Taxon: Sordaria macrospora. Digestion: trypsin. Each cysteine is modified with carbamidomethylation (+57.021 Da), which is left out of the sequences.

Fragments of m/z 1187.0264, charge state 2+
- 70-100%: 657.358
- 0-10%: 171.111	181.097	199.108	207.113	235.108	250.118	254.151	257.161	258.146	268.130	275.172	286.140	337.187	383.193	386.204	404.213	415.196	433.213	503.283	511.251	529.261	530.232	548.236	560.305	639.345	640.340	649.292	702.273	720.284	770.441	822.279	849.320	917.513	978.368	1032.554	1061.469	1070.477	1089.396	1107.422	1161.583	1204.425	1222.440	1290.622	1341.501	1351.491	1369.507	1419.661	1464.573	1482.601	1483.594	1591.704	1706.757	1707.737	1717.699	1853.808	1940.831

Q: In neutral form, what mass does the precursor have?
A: 2372.038 Da, obtained as 2 × (m/z − 1.00728).

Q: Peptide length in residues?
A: It has 21 residues.

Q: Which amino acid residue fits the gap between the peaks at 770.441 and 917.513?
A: Measured gap 147.072 versus residue mass 147.068: a match to phenylalanine (F).

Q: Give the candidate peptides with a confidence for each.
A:
1. AYPTSFN(+0.98)GDEEEDFIPGVEQK - 99%

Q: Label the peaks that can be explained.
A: 657.358 y6; 548.236 internal PTSFN(+0.98); 770.441 y7; 386.204 y3-H2O; 1591.704 y14; 639.345 y6-H2O; 511.251 internal PGVEQ; 383.193 internal PGVE; 404.213 y3; 199.108 internal PT; 207.113 a2; 560.305 y5; 268.130 internal PTS-H2O; 1853.808 y16; 917.513 y8; 275.172 y2; 1419.661 y12; 1940.831 y17; 1161.583 y10; 1290.622 y11; 258.146 y2-NH3; 1706.757 y15; 235.108 b2; 286.140 internal PTS; 640.340 y6-NH3; 1341.501 b12; 257.161 y2-H2O; 415.196 b4-H2O; 433.213 b4; 1061.469 y19-NH3^2; 254.151 internal PGV; 181.097 internal PT-H2O; 649.292 b6-H2O; 503.283 y4